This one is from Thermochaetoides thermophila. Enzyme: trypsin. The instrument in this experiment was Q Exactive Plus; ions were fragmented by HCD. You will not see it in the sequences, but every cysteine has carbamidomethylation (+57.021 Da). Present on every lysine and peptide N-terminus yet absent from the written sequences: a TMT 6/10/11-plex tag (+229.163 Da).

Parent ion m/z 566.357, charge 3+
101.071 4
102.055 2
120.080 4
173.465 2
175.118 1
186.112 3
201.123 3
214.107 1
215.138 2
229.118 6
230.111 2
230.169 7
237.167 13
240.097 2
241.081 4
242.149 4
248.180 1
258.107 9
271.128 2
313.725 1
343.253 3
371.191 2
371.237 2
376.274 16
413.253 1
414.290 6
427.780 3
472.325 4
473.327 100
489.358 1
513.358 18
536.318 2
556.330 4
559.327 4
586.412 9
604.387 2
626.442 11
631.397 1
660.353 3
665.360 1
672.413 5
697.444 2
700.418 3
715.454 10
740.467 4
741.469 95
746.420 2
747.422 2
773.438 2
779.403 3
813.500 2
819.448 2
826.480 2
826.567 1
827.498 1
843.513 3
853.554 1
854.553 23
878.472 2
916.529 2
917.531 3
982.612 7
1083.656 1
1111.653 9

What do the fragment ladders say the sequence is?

Neutral precursor mass: 1696.049 Da, from m/z 566.357 at charge 3+.

We read the y series from the C-terminus, starting from water plus a proton (19.018):
y1 376.274: +357.256 = K(+229.16)
y2 473.327: +97.053 = P
y3 586.412: +113.085 = L/I
y4 715.454: +129.042 = E
y5 843.513: +128.059 = Q
Delta mass, final y ion to intact peptide (MH+): 853.54 = an open gap

b ions read from the N-terminal end; the starting point is a proton (1.007):
b1 343.253: +342.246 = L/I with the terminal +229.16
b2 414.290: +71.037 = A
b3 513.358: +99.068 = V
b4 626.442: +113.084 = L/I
b5 741.469: +115.027 = D
b6 854.553: +113.084 = L/I
b7 982.612: +128.059 = Q
b8 1111.653: +129.041 = E
The gap from the last b ion to the whole peptide (MH+, less water) is 567.39, which corresponds to an open gap

Match = IAVLDIQELPK, mass (calc.) = 1696.054 Da. These steps cannot tell L from I.

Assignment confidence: high, 99%
Matched peaks:
m/z 376.274: y(1)
m/z 473.327: y(2)
m/z 237.167: y(2)(2+)
m/z 586.412: y(3)
m/z 715.454: y(4)
m/z 843.513: y(5)
m/z 536.318: y(7)(2+)
m/z 343.253: b(1)
m/z 414.290: b(2)
m/z 513.358: b(3)
m/z 626.442: b(4)
m/z 741.469: b(5)
m/z 854.553: b(6)
m/z 982.612: b(7)
m/z 1111.653: b(8)
m/z 697.444: y(4)-H2O
m/z 826.480: y(5)-NH3
m/z 413.253: y(5)-H2O(2+)
m/z 1083.656: a(8)
m/z 201.123: int(LD-CO)
m/z 229.118: int(LD)
m/z 230.111: int(QE-CO)
m/z 240.097: int(QE-H2O)
m/z 242.149: int(IQ)
m/z 258.107: int(QE)
m/z 371.191: int(IQE)
m/z 101.071: Imm-Q
m/z 102.055: Imm-E
m/z 230.169: cleaved tag